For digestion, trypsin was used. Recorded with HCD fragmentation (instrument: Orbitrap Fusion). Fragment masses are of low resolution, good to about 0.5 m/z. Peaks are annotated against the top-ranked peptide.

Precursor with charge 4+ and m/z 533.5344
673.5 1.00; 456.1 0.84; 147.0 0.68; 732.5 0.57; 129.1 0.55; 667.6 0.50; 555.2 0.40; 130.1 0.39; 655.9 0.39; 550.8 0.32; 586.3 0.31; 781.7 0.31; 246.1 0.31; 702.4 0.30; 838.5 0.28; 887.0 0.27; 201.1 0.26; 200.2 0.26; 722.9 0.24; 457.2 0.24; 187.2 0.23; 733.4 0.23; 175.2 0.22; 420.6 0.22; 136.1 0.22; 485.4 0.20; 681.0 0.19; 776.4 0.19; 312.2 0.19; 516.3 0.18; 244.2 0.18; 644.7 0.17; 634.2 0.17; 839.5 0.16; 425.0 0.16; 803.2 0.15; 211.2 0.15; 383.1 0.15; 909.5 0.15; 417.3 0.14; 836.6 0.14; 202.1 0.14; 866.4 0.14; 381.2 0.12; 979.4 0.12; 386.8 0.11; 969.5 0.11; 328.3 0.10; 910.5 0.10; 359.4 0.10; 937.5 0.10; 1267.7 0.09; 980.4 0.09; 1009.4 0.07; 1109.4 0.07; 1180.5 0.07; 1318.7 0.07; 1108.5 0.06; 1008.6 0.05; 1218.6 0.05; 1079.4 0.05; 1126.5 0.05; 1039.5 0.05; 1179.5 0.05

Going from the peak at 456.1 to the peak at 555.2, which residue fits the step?
Difference 99.1, in line with valine (V) (residue mass 99.1).

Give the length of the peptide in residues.
Its length is 19 residues.

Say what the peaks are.
147.0 = y1, 246.1 = y2, 456.1 = y4, 555.2 = y5, 702.4 = y6, 910.5 = y8, 1039.5 = y9, 1267.7 = y11, 634.2 = y11++, 732.5 = y13++, 776.4 = y14++, 644.7 = y17+++, 1009.4 = y18++, 673.5 = y18+++, 201.1 = b2, 383.1 = b7++, 979.4 = b9, 838.5 = b15++, 887.0 = b16++, 129.1 = y1-H2O, 457.2 = y4 iso1, 980.4 = b9 iso1

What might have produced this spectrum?
ISNEHSPVDLEAHFVPLVK, probability 99%

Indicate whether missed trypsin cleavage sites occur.
None present.

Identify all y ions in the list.
y1, y2, y4, y5, y6, y8, y9, y11, y13, y14, y17 and y18.

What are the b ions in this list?
b2, b7, b9, b15 and b16.